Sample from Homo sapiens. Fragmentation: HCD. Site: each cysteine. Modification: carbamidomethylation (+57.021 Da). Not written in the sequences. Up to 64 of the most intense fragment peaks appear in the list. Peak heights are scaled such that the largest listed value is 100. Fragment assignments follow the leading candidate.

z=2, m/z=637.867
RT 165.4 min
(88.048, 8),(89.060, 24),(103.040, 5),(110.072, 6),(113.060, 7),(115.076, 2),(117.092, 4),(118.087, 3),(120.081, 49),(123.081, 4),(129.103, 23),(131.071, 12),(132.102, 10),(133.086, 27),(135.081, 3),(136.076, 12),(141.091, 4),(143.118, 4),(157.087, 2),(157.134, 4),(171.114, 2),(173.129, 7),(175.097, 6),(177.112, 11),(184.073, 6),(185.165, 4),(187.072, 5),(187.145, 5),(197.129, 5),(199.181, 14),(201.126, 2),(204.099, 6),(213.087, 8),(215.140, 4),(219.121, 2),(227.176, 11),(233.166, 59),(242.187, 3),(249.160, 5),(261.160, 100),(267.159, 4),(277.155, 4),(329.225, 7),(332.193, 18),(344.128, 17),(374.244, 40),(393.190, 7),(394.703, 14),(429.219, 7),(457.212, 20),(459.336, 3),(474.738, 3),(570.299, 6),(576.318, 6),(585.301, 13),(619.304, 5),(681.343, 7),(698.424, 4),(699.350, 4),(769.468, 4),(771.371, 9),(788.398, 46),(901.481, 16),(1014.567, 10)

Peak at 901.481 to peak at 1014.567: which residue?
Gap 113.086: leucine or isoleucine (L/I), residue mass 113.084.

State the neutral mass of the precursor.
By the relation M = (m/z − 1.00728) × 2, M is 1273.719 Da.

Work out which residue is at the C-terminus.
Alanine, i.e. A.

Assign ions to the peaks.
y2 +NA at 204.099 | y3 +K at 332.193 | y5 +ML at 576.318 | y7 +PD at 788.398 | y7++ at 394.703 | y8 +L at 901.481 | y9 +I at 1014.567 | b2 +FL at 261.160 | b3 +I at 374.244 | y2-NH3 at 187.072 | y7-NH3 at 771.371 | a2 at 233.166 | internal LI-CO at 199.181 | internal PD at 213.087 | internal LI at 227.176 | internal LK at 242.187 | internal PDM at 344.128 | internal LPDM at 457.212 | internal PDMLKN at 699.350 | F immonium at 120.081

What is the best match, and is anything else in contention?
1. FLILPDMLKNA (confidence 0.99)

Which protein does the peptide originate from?
Small nuclear ribonucleoprotein Sm D3 (SNRPD3, P62318), residues 70 to 80.

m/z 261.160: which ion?
m/z 261.160 corresponds to b2, i.e. the first 2 residues (FL), charge 1+.

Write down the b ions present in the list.
b2 and b3.